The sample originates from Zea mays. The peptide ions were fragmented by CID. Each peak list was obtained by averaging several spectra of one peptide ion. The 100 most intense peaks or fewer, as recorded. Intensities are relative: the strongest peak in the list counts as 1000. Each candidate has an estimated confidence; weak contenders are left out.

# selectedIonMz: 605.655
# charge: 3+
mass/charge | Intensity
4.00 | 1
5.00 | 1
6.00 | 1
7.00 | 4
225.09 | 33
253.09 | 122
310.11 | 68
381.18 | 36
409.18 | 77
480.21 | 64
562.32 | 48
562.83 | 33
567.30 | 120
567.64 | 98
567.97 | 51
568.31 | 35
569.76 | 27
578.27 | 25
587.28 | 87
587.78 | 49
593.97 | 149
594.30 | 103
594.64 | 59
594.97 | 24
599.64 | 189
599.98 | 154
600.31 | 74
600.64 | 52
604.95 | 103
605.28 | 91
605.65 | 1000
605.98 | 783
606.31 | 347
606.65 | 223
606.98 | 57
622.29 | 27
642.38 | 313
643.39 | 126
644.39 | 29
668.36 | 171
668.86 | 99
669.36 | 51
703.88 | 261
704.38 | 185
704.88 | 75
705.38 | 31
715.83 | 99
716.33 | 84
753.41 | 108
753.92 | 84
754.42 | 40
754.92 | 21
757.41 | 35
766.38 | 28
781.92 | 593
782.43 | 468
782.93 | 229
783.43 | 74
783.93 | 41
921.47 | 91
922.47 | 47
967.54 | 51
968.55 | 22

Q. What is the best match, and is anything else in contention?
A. DHGVAPDRPLDPAVLSR - 99%

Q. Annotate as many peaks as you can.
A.
y6	642.38
y7	757.41
y9	967.54
y10(2+)	562.32
y12(2+)	668.36
y13(2+)	703.88
y14(2+)	753.41
y15(2+)	781.92
y16(3+)	567.30
b2	253.09
b3	310.11
b4	409.18
b5	480.21
b11(2+)	587.28
b11-H2O(2+)	578.27
a2	225.09
a4	381.18
prec-H2O(3+)	599.64
prec(3+)	605.65
y10(2+) isotope	562.83
y16(3+) isotope	567.64
y16(3+) 2nd isotope	567.97
y16(3+) 3rd isotope	568.31
b11(2+) isotope	587.78
prec-H2O(3+) isotope	599.98
prec-H2O(3+) 2nd isotope	600.31
prec-H2O(3+) 3rd isotope	600.64
prec(3+) isotope	605.98
prec(3+) 2nd isotope	606.31
prec(3+) 3rd isotope	606.65
y6 isotope	643.39
y6 2nd isotope	644.39
y12(2+) isotope	668.86
y12(2+) 2nd isotope	669.36
y13(2+) isotope	704.38
y13(2+) 2nd isotope	704.88
y13(2+) 3rd isotope	705.38
y14(2+) isotope	753.92
y14(2+) 2nd isotope	754.42
y14(2+) 3rd isotope	754.92
y15(2+) isotope	782.43
y15(2+) 2nd isotope	782.93
y15(2+) 3rd isotope	783.43
y9 isotope	968.55